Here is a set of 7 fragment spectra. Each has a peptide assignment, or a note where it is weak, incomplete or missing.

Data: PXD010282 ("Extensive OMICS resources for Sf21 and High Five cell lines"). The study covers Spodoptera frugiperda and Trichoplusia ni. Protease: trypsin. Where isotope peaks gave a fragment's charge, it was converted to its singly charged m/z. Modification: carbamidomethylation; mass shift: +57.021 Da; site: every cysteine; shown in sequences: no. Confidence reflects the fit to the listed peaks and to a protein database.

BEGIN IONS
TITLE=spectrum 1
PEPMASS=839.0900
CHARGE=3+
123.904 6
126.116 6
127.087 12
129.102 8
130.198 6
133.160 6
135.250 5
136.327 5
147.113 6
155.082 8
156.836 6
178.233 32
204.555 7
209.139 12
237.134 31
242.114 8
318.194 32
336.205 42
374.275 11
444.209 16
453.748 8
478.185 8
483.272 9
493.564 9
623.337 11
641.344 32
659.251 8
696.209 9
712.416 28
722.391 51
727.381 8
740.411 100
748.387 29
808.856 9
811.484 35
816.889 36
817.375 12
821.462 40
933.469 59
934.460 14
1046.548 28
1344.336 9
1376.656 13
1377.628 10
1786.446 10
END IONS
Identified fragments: y1 (147.113); y3 (374.275); y7 (748.387); y9 (933.469); y10 (1046.548); y13 (1376.656); b2 (155.082); b3 (242.114); y1-H2O (129.102); a2 (127.087); internal INTD (444.209)
Best hit: GPSEVINTDIISNEIGQGDSDVKK [probable]
Precursor mass error: +1.3 ppm; Bond coverage: 8 of 23

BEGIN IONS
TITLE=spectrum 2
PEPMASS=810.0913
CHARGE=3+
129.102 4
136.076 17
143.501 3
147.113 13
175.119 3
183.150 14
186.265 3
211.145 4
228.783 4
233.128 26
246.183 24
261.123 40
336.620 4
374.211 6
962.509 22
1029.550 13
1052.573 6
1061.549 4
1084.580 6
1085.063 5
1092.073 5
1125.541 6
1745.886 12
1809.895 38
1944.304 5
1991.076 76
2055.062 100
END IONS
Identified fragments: y1 (147.113); y2 (246.183); y8 (962.509); y17 (2055.062); y18++ (1084.580); b2 (261.123); b3 (374.211); y1-H2O (129.102); y17-CH4SO (1991.076); y18-CH4SO++ (1052.573); a2 (233.128); internal PL-CO (183.150); internal PL (211.145); Y immonium (136.076)
Best hit: YPLPEM[Oxidation]VVIHRDPVYLEDVK [probable]
Precursor mass error: +0.5 ppm; Bond coverage: 5 of 19

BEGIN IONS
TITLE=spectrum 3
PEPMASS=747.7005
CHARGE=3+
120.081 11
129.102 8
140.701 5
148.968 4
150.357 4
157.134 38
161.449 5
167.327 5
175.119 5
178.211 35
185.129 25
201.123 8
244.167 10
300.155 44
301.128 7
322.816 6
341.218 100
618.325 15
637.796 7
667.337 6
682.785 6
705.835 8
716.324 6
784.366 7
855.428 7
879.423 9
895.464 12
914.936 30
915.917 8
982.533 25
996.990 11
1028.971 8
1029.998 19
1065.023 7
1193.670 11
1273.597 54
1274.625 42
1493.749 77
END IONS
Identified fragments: y2 (244.167); y3 (341.218); y12 (1273.597); y16++ (879.423); y17++ (914.936); y19++ (1028.971); b2 (185.129); b3 (300.155); b13++ (705.835); y1-H2O (129.102); y19-CH4SO++ (996.990); a2 (157.134); internal SL (201.123)
Best hit: LADLAM[Oxidation]SLHPMVDSSTSQPPK [probable]
Precursor mass error: -0.9 ppm; Bond coverage: 8 of 20

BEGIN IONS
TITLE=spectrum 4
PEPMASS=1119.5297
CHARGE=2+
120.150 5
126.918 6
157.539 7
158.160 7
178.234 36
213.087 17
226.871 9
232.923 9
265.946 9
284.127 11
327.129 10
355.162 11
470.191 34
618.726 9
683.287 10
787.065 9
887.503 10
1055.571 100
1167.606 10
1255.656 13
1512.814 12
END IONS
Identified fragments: y9 (1055.571); b3 (284.127); b5 (470.191); internal PD (213.087); internal PDN (327.129); internal APDA (355.162)
Best hit: DAPDAADAADAAQPDNVEQLIK [uncertain]

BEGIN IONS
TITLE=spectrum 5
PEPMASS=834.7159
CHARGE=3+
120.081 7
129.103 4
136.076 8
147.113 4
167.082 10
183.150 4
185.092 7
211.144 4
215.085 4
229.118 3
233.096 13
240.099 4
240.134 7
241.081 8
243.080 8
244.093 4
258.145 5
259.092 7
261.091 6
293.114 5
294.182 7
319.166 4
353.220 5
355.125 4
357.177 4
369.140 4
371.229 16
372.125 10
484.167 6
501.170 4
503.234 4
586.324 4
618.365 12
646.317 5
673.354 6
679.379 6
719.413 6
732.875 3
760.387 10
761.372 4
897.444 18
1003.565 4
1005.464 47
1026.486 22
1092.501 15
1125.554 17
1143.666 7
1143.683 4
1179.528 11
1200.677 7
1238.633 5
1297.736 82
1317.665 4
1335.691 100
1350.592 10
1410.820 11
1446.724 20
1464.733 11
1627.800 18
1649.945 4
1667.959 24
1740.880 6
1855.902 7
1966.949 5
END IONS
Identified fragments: y1 (147.113); y3 (319.166); y6 (586.324); y7 (673.354); y8 (760.387); y9 (897.444); y10 (1026.486); y11 (1125.554); y12 (1238.633); y13 (1335.691); y14 (1464.733); y14++ (732.875); y15 (1627.800); y16 (1740.880); y17 (1855.902); b2 (261.091); b19++ (1092.501); y1-H2O (129.103); y13-H2O (1317.665); y14-H2O (1446.724); y18-NH3 (1966.949); b2-H2O (243.080); b3-H2O (372.125); b4-H2O (501.170); a2 (233.096); internal PL-CO (183.150); internal PL (211.144); internal DL (229.118); internal EE-H2O (241.081); internal QD (244.093); internal EE (259.092); internal YE (293.114); internal QDL (357.177); Y immonium (136.076)
Best hit: EMEEQDLYEPLVEHSSGPLGDK [secure]
Precursor mass error: -0.4 ppm; Bond coverage: 15 of 21

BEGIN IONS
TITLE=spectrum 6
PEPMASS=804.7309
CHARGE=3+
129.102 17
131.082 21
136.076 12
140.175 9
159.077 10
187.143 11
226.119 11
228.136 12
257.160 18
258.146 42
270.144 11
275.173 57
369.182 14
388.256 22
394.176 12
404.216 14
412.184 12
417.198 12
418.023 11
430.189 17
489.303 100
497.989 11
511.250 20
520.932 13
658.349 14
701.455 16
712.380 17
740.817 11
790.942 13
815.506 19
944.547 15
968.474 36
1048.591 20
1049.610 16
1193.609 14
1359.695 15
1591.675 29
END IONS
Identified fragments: y2 (275.173); y3 (388.256); y4 (489.303); y6 (701.455); y7 (815.506); y8 (944.547); y12 (1359.695); b2 (159.077); y1-H2O (129.102); y2-H2O (257.160); y2-NH3 (258.146); b5-H2O (430.189); a2 (131.082); internal NL (228.136); Y immonium (136.076)
Best hit: SASTTVYTLEGNDEENLVTLQK [probable]
Precursor mass error: +0.2 ppm; Bond coverage: 8 of 21

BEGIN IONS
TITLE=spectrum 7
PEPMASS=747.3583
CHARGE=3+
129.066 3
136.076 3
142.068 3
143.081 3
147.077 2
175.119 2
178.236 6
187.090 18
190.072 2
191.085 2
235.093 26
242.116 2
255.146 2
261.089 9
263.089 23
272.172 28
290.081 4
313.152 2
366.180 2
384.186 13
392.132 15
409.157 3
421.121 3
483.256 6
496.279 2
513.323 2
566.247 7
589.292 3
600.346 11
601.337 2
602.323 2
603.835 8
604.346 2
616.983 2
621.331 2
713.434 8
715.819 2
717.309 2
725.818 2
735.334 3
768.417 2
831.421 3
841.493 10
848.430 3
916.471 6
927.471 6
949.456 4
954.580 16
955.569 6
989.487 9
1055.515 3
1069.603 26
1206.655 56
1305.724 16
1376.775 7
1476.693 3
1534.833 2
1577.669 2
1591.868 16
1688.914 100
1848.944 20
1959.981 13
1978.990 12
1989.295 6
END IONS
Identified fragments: y1 (175.119); y2 (272.172); y4 (513.323); y5 (600.346); y6 (713.434); y7 (841.493); y8 (954.580); y9 (1069.603); y10 (1206.655); y10++ (603.835); y11 (1305.724); y12 (1376.775); y14 (1534.833); y15 (1591.868); y16 (1688.914); y17 (1848.944); y17+++ (616.983); y18++ (989.487); b2 (263.089); b3 (392.132); y2-NH3 (255.146); y4-NH3 (496.279); y17-NH3++ (916.471); y18-H2O (1959.981); a2 (235.093); internal AA (143.081); internal PGS (242.116); internal ME (261.089); internal EC (290.081); internal PGSA (313.152); internal HDI (366.180); internal PGSAA (384.186); internal MEC (421.121); internal PGSAAV (483.256)
Best hit: MMECPGSAAVHDIQLSQLPR [secure]
Precursor mass error: -0.8 ppm; Bond coverage: 16 of 19